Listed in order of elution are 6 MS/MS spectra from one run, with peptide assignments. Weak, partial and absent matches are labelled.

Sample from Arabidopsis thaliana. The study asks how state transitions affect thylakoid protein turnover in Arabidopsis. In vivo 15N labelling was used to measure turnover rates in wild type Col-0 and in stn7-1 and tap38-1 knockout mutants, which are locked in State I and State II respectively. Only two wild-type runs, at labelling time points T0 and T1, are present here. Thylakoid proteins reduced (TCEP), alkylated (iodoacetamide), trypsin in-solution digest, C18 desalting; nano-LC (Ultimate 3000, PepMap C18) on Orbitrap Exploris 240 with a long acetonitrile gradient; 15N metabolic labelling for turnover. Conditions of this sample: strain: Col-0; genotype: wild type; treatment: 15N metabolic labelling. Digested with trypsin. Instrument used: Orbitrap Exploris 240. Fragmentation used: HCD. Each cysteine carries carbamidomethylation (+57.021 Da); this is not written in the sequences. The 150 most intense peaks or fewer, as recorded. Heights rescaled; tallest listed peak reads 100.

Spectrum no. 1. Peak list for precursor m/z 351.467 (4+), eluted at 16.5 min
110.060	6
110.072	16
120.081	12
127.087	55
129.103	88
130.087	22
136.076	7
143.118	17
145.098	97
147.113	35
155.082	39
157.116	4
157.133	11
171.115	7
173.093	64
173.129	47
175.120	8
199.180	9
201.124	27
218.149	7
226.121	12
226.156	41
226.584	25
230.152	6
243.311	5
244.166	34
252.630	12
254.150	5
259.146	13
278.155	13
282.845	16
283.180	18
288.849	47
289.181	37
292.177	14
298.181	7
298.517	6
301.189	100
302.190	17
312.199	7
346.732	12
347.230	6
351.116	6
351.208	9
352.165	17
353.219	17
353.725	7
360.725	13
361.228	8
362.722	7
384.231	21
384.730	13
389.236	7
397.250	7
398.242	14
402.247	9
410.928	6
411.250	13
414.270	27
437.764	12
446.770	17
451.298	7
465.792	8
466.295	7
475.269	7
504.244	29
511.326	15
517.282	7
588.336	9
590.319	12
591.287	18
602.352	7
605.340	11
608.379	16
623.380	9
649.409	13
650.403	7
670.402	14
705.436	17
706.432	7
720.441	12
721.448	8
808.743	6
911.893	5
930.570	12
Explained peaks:
y1	147.113
y2	244.166
y3	301.189
y4	414.270
y5	511.326
y6	608.379
y7	705.436
y7++	353.219
y9	930.570
y9++	465.792
y12+++	410.928
b2	173.093
b8++	398.242
b9++	446.770
b9+++	298.181
y1-H2O	129.103
y1-NH3	130.087
y2-H2O	226.156
y3-H2O	283.180
y4-NH3	397.250
b2-H2O	155.082
b3-H2O	226.121
b8-H2O++	389.236
b9-H2O++	437.764
a2	145.098
internal IG-CO	143.118
internal IG	171.115
internal TK	230.152
b9+++ M+1	298.517
y3 M+1	302.190
y9++ M+1	466.295
Proposed sequence: ATATKPKPPPIGPK, near certain
Matched intensity: 52%; Backbone bonds with an ion: 9 of 13; Peptide ends: one end was not made by the enzyme; Residues whose order the peaks leave open: A1-T2, A3-K5, P6-K7

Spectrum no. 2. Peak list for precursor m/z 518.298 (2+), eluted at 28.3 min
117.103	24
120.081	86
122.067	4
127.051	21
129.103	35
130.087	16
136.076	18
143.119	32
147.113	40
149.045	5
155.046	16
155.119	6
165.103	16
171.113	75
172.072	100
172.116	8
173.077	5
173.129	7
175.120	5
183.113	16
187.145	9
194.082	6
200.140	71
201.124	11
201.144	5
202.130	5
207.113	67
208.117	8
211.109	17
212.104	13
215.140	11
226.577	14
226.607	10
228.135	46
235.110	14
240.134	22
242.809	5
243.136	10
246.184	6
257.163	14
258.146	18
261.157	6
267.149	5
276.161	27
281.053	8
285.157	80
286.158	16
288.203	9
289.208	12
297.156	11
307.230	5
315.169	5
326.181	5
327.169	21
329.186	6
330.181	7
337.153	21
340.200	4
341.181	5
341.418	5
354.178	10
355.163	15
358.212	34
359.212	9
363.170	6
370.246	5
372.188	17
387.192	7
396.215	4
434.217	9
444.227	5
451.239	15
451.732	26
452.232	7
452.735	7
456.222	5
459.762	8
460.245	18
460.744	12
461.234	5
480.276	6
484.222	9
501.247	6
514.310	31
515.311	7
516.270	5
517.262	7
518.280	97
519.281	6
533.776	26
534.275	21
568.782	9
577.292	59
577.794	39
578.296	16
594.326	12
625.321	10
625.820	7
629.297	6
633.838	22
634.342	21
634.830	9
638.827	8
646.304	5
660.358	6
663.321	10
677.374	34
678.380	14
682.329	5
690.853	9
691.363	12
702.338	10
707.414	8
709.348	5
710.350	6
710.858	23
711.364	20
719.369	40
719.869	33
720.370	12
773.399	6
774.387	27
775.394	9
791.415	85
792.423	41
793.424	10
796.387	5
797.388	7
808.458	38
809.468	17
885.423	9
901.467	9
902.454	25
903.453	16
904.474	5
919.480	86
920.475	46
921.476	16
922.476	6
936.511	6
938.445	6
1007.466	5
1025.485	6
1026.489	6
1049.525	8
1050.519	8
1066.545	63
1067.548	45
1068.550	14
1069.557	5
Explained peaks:
y1	147.113
y2	246.184
y4	480.276
y5	594.326
y6	707.414
y7	808.458
y8	936.511
b2	228.135
b3	329.186
y1-H2O	129.103
y1-NH3	130.087
y5-NH3	577.292
y7-NH3	791.415
y7-NH3++	396.215
y8-NH3	919.480
y8-H2O++	459.762
y8-NH3++	460.245
b2-NH3	211.109
b6-H2O	625.321
b7-NH3	773.399
a2	200.140
internal INS-H2O	297.156
internal INS	315.169
imm(F)	120.081
a2 M+1	201.144
y8-NH3++ M+1	460.744
y5-NH3 M+1	578.296
y7-NH3 M+1	792.423
y7-NH3 M+2	793.424
y7 M+1	809.468
Proposed sequence: VQTINSFVK, near certain
Matched intensity: 29%; Backbone bonds with an ion: 7 of 8; Organism: Arabidopsis thaliana; Peptide ends: one end was not made by the enzyme; Residues whose order the peaks leave open: S6-F7

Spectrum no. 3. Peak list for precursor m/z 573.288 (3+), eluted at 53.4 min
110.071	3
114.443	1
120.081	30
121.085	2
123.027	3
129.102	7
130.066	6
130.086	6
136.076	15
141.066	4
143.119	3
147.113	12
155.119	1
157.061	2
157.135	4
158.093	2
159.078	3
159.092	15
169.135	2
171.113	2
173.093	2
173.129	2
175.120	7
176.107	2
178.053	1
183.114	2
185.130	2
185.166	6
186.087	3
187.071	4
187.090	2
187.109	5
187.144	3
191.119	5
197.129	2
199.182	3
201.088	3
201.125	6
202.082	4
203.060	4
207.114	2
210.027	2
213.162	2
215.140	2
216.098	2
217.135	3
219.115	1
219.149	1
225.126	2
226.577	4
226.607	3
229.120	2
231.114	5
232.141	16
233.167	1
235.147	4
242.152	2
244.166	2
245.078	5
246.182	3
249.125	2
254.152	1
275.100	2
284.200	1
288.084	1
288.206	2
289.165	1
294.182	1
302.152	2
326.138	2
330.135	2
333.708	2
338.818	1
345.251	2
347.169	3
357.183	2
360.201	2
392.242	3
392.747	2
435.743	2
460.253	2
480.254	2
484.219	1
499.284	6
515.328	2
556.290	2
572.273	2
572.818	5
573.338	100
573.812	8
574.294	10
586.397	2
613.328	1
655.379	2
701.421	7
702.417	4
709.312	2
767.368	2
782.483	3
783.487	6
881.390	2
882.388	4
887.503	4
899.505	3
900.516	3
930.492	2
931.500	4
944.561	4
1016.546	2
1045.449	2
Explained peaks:
y1	147.113
y2	246.182
y3	345.251
y3++	173.129
y5	586.397
y6	701.421
y7	887.503
y8	1016.546
b2	187.071
y1-H2O	129.102
y1-NH3	130.086
y7-NH3++	435.743
a2	159.078
imm(W)	159.092
Proposed sequence: ADISNAEEWDLQVVK via the M+1 peak, very likely; ADISN[Deamidated]AEEWDLQVVK, long shot
The extra dalton could be deamidation or an isotope peak.
Matched intensity: 15%; Backbone bonds with an ion: 8 of 14; Residues whose order the peaks leave open: A1-D2, I3-E7, L11-Q12

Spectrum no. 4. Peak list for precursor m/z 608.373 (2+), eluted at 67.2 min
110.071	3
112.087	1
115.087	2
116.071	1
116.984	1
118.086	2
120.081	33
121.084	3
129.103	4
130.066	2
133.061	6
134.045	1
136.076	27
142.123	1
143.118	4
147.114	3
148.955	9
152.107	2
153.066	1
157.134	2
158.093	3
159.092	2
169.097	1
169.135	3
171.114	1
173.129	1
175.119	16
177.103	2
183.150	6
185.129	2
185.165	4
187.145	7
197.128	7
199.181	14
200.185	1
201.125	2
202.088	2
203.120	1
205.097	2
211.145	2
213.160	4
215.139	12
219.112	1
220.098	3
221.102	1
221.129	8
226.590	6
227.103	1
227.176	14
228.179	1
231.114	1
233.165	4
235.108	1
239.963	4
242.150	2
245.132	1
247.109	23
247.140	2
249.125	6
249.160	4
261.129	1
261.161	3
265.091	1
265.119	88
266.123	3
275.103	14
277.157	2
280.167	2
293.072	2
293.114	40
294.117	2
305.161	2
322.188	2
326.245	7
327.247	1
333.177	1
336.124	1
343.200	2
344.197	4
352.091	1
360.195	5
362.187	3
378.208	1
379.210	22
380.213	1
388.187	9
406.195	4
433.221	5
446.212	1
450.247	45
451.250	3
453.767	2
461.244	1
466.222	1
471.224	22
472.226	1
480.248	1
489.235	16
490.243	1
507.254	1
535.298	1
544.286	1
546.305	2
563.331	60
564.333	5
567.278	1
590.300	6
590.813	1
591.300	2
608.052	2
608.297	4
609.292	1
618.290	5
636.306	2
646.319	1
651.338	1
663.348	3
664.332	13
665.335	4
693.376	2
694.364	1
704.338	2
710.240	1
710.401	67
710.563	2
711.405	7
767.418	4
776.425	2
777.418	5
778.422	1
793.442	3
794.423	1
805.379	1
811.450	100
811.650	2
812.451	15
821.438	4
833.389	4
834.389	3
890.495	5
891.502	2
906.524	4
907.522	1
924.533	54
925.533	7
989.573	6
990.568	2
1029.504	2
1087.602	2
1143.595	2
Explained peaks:
y1	147.114
y3	333.177
y4	480.248
y5	567.278
y6	664.332
y7	777.418
y8	890.495
y9	989.573
b2	227.176
b3	326.245
y1-H2O	129.103
y6-H2O	646.319
a2	199.181
imm(F)	120.081
imm(F) M+1	121.084
a2 M+1	200.185
b2 M+1	228.179
b3 M+1	327.247
y6 M+1	665.335
y7 M+1	778.422
y8 M+1	891.502
y9 M+1	990.568
Proposed sequence: LLVLLPSFGQ[Deamidated]K, toss-up

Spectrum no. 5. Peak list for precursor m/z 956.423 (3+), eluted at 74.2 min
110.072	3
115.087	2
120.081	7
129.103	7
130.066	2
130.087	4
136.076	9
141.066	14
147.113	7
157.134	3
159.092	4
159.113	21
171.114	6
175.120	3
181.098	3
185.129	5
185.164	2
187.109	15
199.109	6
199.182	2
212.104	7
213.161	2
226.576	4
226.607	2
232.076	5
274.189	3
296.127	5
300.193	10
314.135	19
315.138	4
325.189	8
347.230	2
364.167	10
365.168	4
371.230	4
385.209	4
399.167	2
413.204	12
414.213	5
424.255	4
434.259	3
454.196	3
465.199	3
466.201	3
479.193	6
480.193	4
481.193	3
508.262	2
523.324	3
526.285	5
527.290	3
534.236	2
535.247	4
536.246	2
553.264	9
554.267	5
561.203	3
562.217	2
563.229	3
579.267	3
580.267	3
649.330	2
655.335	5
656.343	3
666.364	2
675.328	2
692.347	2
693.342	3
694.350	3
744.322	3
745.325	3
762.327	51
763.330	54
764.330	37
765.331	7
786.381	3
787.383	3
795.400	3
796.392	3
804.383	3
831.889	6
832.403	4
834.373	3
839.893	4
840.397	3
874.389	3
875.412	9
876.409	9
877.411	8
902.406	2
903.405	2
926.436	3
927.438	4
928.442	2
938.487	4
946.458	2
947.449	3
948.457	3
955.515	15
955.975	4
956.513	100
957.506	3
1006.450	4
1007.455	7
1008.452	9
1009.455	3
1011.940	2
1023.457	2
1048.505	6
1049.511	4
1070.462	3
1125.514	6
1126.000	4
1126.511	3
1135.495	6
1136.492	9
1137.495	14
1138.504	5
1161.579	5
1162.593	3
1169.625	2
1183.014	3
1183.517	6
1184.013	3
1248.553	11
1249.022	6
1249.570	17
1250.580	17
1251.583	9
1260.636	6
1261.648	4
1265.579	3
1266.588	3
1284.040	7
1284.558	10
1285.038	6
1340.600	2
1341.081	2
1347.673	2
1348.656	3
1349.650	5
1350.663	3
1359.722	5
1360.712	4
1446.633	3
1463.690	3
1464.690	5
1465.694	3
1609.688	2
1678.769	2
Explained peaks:
y1	147.113
y3	347.230
y4	434.259
y6	694.350
y9	1070.462
y12	1446.633
y13	1609.688
y16++	1011.940
y19++	1125.514
y20++	1183.014
y21++	1248.553
y22++	1284.040
y23++	1340.600
b2	187.109
b3	300.193
b4	371.230
y1-H2O	129.103
y1-NH3	130.087
a2	159.113
imm(H)	110.072
imm(F)	120.081
imm(Y)	136.076
y20++ M+1	1183.517
y20++ M+2	1184.013
Proposed sequence: SVIAMDGGLFEHYTQFSECMESSLK via the M+1 peak, very likely
Matched intensity: 15%; Backbone bonds with an ion: 13 of 24; Organism: Arabidopsis thaliana; Residues whose order the peaks leave open: S1-V2, G7-L9, F10-H12, T14-F16, S17-C19, M20-E21, S23-L24

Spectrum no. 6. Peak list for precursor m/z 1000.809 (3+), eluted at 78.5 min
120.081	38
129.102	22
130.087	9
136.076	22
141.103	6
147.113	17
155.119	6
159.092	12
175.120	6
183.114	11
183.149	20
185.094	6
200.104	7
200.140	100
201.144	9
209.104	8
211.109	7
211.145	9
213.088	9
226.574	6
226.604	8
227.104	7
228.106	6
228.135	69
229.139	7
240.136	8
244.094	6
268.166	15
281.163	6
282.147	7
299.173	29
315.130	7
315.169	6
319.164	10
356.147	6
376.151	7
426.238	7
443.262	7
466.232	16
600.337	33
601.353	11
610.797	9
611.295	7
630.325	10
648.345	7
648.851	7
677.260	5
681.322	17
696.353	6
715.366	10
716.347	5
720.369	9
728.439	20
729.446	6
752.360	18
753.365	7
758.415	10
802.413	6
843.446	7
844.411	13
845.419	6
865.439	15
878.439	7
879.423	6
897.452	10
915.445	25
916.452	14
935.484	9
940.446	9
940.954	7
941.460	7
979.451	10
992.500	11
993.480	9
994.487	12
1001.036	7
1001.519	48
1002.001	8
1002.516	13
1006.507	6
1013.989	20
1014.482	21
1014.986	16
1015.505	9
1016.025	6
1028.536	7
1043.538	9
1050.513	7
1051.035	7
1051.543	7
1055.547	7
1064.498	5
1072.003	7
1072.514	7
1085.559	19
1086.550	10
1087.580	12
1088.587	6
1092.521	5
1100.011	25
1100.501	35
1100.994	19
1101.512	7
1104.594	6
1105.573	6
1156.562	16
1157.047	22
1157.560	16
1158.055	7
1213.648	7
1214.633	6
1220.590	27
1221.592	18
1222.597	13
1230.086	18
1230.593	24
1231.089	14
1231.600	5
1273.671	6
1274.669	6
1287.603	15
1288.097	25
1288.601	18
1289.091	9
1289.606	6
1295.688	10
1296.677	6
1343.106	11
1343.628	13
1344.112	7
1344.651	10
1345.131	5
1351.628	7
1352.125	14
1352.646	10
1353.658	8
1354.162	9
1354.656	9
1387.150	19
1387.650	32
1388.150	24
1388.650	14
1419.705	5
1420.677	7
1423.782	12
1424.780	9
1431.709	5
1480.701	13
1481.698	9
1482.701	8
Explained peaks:
y1	147.113
y3	319.164
y4	466.232
y6	681.322
y7	752.360
y8	865.439
y9	994.487
y11	1220.590
y11++	610.797
y13	1480.701
y17++	940.446
y18++	1013.989
y20++	1100.011
y21++	1156.562
y22++	1230.086
y23++	1287.603
y24++	1351.628
y25++	1387.150
b2	228.135
b3	299.173
b7	802.413
y1-H2O	129.102
y1-NH3	130.087
y24-NH3++	1343.106
b2-NH3	211.109
b3-H2O	281.163
b3-NH3	282.147
a2	200.140
internal DP-CO	185.094
internal AQ	200.104
internal DP	213.088
internal PE	227.104
internal QD	244.094
internal AQD	315.130
internal PEE	356.147
internal DPY	376.151
imm(F)	120.081
imm(Y)	136.076
a2 M+1	201.144
b2 M+1	229.139
y11++ M+1	611.295
y7 M+1	753.365
y17++ M+1	940.954
y17++ M+2	941.460
y18++ M+1	1014.482
y18++ M+2	1014.986
y11 M+1	1221.592
y11 M+2	1222.597
y22++ M+1	1230.593
y22++ M+2	1231.089
y22++ M+3	1231.600
y23++ M+1	1288.097
y23++ M+2	1288.601
y24++ M+1	1352.125
y25++ M+1	1387.650
y25++ M+2	1388.150
y25++ M+3	1388.650
y13 M+1	1481.698
y13 M+2	1482.701
Proposed sequence: NLAQDFLGDFGARDPYPEEIASQFGDK, near certain
Matched intensity: 51%; Backbone bonds with an ion: 17 of 26; Organism: Arabidopsis thaliana; Peptide ends: one end was not made by the enzyme; Residues whose order the peaks leave open: N1-L2, G8-D9, G11-D14, P15-Y16, P17-E18, S22-Q23, G25-D26